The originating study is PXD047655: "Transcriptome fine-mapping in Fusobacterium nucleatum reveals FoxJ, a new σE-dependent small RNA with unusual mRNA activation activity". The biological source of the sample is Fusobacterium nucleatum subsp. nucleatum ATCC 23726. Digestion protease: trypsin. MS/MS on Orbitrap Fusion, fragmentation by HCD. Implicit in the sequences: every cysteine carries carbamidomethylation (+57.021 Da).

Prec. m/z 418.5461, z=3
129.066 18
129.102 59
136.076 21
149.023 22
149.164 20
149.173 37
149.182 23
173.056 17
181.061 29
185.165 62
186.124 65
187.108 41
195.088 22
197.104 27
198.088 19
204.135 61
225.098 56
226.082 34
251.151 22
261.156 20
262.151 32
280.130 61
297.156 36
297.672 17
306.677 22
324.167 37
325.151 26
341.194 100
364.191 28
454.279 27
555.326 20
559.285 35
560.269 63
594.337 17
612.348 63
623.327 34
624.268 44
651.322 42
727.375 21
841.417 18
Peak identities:
129.066,internal-AG
129.102,y1-H2O
173.056,internal-GN[+0.9840]
186.124,y2-H2O
187.108,y2-NH3
195.088,internal-HG
204.135,y2
225.098,b2-H2O
226.082,b2-NH3
251.151,internal-LH
297.672,y6-H2O^2+
306.677,y6^2+
324.167,b3-H2O
325.151,b3-NH3
341.194,y3
364.191,y7^2+
454.279,y4
555.326,y5
594.337,y6-H2O
612.348,y6
624.268,b7-H2O
727.375,y7
841.417,y9
What it could be:
1) QNVAGGN[+0.9840]GTLHGK 99%
Modified residues: deamidation on N7; Chemical formula: C51H84N18O19; Calculated mass: 1252.6160 Da; Bond coverage: 7 of 12; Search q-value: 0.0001; Taxon: Fusobacterium nucleatum; Measured neutral mass: 1252.616 Da